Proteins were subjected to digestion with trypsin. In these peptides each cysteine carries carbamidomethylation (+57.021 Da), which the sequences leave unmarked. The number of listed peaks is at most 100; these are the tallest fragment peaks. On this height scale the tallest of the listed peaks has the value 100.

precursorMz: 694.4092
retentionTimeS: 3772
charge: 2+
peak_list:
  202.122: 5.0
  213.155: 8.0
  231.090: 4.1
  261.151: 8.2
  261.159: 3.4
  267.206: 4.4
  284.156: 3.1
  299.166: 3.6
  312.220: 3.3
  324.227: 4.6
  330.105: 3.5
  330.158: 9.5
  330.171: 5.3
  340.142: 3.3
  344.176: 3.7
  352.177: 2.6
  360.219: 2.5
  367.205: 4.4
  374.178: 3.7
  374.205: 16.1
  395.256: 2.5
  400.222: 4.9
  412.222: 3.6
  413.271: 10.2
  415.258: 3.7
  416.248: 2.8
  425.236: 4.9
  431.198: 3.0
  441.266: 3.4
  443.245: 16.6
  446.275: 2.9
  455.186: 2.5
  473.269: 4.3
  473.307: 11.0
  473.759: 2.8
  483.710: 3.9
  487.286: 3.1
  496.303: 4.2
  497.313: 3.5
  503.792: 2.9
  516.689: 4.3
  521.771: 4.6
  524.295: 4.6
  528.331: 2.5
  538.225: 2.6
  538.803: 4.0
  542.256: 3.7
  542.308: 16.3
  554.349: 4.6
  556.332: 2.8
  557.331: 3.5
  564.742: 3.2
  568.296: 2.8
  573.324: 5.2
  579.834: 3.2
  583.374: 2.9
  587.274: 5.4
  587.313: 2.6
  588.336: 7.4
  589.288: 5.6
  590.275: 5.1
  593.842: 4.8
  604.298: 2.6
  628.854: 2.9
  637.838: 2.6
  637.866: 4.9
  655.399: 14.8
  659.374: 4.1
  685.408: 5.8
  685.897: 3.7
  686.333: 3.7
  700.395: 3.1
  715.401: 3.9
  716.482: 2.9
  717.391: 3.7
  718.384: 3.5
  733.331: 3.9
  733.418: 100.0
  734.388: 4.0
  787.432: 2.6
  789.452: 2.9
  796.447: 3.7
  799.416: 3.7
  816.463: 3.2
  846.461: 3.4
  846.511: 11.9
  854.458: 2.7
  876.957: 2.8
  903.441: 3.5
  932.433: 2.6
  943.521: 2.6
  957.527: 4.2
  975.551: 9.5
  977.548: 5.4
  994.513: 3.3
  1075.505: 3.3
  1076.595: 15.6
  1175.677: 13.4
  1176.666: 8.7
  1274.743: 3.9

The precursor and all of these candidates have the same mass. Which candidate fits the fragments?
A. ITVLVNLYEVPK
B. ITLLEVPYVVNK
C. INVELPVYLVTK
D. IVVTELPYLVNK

D; IVVTELPYLVNK. Ion matches (b and y): 2 for A, 4 for B, 2 for C and 15 for D.

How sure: confident
Fragment annotation: 261.159 = y_2+, 360.219 = y_3+, 374.205 = internal LPY, 413.271 = b_4+, 473.307 = y_4+, 538.803 = y_9++, 542.308 = b_5+, 579.834 = y_10-NH3++, 588.336 = y_10++, 628.854 = y_11-H2O++, 637.866 = y_11++, 655.399 = b_6+, 685.408 = precursor-H2O++, 685.897 = precursor-NH3++, 733.418 = y_6+, 846.511 = y_7+, 957.527 = y_8-H2O+, 975.551 = y_8+, 1076.595 = y_9+, 1175.677 = y_10+, 1274.743 = y_11+